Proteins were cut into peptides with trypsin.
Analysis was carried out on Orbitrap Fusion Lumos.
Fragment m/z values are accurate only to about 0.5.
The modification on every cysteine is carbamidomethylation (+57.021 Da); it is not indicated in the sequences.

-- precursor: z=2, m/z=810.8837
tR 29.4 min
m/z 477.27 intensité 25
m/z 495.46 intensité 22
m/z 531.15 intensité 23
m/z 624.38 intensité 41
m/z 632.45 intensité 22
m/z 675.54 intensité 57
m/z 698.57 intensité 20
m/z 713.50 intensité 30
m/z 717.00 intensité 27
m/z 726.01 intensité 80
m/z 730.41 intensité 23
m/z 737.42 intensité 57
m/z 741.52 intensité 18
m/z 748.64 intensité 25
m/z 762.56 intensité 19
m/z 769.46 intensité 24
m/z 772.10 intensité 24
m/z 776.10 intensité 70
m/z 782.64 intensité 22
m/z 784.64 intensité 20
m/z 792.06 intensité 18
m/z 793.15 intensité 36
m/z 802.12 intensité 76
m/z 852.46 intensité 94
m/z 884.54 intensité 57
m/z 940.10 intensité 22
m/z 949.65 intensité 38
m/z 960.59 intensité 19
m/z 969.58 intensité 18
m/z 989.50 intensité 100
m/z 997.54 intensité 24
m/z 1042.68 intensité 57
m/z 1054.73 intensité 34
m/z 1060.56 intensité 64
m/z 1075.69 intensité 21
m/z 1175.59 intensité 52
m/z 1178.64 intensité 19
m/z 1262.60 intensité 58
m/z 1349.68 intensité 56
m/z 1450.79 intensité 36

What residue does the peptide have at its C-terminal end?
Arginine, written R.

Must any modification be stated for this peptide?
No reportable modification.

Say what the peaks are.
477.27 (y5) | 624.38 (y6) | 737.42 (y7) | 852.46 (y8) | 989.50 (y9) | 495.46 (y9++) | 1060.56 (y10) | 531.15 (y10++) | 1175.59 (y11) | 1262.60 (y12) | 1349.68 (y13) | 675.54 (y13++) | 1450.79 (y14) | 726.01 (y14++) | 782.64 (y15++) | 632.45 (b7) | 769.46 (b8) | 884.54 (b9) | 997.54 (b10) | 717.00 (y14-H2O++) | 802.12 (precursor-H2O++)

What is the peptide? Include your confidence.
GLTSSDAHDLFSGTGR
Estimated confidence: near certain, 99%
Next best: none in contention